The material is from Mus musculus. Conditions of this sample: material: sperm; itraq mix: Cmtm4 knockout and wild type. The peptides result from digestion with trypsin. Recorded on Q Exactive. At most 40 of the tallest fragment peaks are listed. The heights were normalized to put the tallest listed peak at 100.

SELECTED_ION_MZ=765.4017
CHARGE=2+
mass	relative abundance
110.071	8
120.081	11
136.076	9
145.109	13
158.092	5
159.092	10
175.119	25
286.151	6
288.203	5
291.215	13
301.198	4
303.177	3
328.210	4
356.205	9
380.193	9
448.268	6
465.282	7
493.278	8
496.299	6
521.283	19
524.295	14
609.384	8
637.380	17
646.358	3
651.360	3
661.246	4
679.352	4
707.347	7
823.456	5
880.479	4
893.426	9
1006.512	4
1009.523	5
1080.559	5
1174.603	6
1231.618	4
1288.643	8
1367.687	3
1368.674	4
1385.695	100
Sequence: (itraq4)-PGGPALWGEAFQR, 99%
Chemical formula: C68[13C]3H104N19[15N]O18
Error: -1.3 ppm
Share of listed intensity explained: 52%
Cleavages seen: 11 of 12
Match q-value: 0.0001
Order not shown by the fragments: P4-A5
Annotated peaks: Imm-F (120.08); intact tag (145.11); y1-NH3 (158.09); Imm-W (159.09); y1 (175.12); y2-NH3 (286.15); y2 (303.18); a3 (328.21); b3 (356.21); a5 (496.30); y4 (521.28); b5 (524.30); a6 (609.38); b6 (637.38); y6 (707.35); b7 (823.46); b8 (880.48); y7 (893.43); y8 (1006.51); b9 (1009.52); b10 (1080.56); y10 (1174.60); y11 (1231.62); y12 (1288.64)